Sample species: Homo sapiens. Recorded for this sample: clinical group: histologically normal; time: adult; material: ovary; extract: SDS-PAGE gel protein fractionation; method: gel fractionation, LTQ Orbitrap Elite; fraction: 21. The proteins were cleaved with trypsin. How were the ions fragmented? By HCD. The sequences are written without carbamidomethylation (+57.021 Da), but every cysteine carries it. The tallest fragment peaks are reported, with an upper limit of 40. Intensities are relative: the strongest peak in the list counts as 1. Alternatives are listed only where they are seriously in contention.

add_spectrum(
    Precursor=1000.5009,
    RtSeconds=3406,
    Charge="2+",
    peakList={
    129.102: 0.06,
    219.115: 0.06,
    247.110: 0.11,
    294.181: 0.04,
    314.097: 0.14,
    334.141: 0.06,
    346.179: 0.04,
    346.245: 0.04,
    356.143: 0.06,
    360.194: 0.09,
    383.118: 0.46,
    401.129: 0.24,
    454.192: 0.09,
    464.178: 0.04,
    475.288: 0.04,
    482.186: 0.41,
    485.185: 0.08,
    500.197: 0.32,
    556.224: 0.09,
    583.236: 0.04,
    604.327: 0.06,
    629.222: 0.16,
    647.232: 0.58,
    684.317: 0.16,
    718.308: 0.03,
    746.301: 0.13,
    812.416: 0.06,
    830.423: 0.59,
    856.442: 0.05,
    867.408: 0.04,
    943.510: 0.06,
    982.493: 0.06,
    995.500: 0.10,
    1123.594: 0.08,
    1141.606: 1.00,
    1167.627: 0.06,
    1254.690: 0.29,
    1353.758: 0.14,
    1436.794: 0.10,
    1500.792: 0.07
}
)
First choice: [Acetyl]-DGDSVMVLPTIPEEEAKK
How sure: 90%
Other possibilities: none
Mods: acetylation on the N-terminus
Formula: C86H142N20O32S
Error: +2.6 ppm
Protein match: Peroxiredoxin-6 (PRDX6, P30041)
Location: 183-200
Taxon: Homo sapiens
Neutral mass: 1998.987 Da
Residues the ladder does not order: D1-M6, P9-T10, P12-E13, A16-K18
Ion assignments:
  129.102 y1-H2O
  346.245 y3
  356.143 internal PEE
  475.288 y4
  485.185 internal PEEE
  556.224 internal PEEEA
  604.327 y5
  629.222 b6-H2O
  647.232 b6
  684.317 internal PEEEAK
  718.308 a7
  746.301 b7
  812.416 y7-H2O
  830.423 y7
  943.510 y8
  1123.594 y10-H2O
  1141.606 y10
  1254.690 y11
  1353.758 y12